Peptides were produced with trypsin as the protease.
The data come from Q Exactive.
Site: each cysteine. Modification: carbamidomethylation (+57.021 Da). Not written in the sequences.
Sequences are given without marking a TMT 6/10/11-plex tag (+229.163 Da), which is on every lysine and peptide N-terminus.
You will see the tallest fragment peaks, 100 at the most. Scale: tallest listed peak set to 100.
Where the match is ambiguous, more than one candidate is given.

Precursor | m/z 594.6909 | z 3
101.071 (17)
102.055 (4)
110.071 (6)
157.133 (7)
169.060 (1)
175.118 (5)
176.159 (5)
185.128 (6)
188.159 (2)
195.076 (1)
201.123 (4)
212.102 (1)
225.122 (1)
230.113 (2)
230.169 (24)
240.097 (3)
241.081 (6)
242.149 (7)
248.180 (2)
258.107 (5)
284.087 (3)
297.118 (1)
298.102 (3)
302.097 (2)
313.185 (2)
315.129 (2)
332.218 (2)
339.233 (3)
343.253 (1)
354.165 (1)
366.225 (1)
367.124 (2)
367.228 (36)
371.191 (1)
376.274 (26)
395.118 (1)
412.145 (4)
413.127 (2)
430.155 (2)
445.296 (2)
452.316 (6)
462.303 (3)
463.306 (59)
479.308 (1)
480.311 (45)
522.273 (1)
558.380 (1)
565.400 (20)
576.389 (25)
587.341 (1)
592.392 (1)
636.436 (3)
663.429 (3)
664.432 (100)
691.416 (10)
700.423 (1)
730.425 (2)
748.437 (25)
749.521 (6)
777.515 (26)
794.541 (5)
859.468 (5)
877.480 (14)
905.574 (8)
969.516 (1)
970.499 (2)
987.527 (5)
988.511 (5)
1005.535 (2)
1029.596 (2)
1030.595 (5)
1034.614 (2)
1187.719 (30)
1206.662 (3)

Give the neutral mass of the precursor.
Computed: 1781.051 Da. Method: (m/z − 1.00728) × 3.

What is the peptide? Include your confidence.
HIIALQEGDLSK
Reliability: 0.99

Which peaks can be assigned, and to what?
Imm-Q: 101.07
Imm-E: 102.06
Imm-H: 110.07
internal IA-28: 157.13
internal IA: 185.13
internal LS: 201.12
internal QE-28: 230.11
cleaved tag: 230.17
internal QE-18: 240.10
internal LQ: 242.15
internal QE: 258.11
internal EGD-18: 284.09
internal QEG-18: 297.12
internal EGD: 302.10
internal ALQ: 313.19
internal QEG: 315.13
a1: 339.23
b1: 367.23
internal LQE: 371.19
y1: 376.27
internal QEGD: 430.16
y2-18: 445.30
a2: 452.32
b2-18: 462.30
y2: 463.31
b2: 480.31
y3-18: 558.38
a3: 565.40
y3: 576.39
a4: 636.44
b4: 664.43
y4: 691.42
y5-18: 730.43
y5: 748.44
a5: 749.52
b5: 777.52
y6-18: 859.47
y6: 877.48
b6: 905.57
y7-18: 987.53
y7-17: 988.51
y7: 1005.54
b7: 1034.61
b9: 1206.66

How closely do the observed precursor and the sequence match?
Referenced to the computed m/z of 594.6890, the error is +3.1 ppm.

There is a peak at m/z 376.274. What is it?
For m/z 376.274, the assignment is y1: the last residue (K), charge 1+.